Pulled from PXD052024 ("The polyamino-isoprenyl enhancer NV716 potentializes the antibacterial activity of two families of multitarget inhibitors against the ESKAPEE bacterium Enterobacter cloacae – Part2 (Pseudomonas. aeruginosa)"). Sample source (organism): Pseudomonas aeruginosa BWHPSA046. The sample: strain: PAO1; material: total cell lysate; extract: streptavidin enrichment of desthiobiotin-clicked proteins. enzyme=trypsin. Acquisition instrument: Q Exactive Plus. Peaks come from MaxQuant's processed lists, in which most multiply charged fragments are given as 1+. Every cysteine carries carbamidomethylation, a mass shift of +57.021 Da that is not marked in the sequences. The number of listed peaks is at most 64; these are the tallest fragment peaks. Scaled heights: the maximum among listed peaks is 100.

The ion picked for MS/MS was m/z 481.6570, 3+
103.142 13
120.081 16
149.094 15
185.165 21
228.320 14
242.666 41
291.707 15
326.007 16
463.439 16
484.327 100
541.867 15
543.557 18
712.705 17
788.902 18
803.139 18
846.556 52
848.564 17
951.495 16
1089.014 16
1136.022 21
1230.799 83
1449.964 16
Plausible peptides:
1. LVIRPLPGLPVIR (90%)
Modified residues: none | Formula: C69H123N19O14 | Monoisotopic mass: 1441.9497 Da | Precursor error: -0.4 ppm | Intensity explained: 52%
Assignments: y4 (484.33), y4^2+ (242.67), y11 (1230.80), b8 (846.56), a2 (185.17)